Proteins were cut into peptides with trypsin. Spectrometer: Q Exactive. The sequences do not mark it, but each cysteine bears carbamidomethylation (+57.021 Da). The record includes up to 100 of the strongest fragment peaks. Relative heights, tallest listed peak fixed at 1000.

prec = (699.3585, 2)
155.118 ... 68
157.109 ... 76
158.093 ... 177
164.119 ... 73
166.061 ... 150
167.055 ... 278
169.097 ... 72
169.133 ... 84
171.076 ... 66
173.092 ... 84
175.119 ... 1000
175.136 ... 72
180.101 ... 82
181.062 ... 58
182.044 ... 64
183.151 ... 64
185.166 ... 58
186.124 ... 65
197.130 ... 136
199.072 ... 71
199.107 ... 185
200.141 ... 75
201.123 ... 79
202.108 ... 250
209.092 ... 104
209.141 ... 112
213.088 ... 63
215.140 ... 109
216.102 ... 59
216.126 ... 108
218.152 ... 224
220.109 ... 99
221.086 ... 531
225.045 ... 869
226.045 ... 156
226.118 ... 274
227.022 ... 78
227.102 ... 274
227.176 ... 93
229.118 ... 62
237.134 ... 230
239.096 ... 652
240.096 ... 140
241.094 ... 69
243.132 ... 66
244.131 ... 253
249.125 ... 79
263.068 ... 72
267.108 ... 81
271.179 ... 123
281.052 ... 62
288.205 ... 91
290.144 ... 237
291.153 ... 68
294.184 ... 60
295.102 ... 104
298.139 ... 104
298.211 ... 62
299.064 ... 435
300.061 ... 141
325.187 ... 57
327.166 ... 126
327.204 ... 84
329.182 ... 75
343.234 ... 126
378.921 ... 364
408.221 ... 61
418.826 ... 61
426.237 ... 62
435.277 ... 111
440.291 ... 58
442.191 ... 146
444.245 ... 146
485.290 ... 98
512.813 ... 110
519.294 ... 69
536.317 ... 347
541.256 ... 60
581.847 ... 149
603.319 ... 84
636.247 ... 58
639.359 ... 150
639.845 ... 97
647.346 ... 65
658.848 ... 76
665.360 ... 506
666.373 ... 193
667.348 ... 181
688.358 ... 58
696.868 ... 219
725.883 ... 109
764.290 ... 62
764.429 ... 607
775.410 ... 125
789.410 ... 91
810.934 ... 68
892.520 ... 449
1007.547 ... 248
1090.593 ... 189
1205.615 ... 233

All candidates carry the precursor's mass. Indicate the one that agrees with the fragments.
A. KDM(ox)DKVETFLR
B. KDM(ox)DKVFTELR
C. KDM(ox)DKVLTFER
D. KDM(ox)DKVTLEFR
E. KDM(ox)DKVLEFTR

Answer A: KDM(ox)DKVETFLR. Matched b and y ions by option: 9 for A, 7 for B, 6 for C, 6 for D and 6 for E.

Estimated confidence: 0.99
Annotated peaks:
y1-H2O	157.109
y1-NH3	158.093
y1	175.119
b2-H2O	226.118
b2-NH3	227.102
b2	244.131
y2-NH3	271.179
y2	288.205
b3-CH4SO	327.166
y3	435.277
b4-CH4SO	442.191
y4-NH3	519.294
y4	536.317
y5-H2O	647.346
y5	665.360
y6	764.429
y7	892.520
y8	1007.547
y9-CH4SO	1090.593
y10-CH4SO	1205.615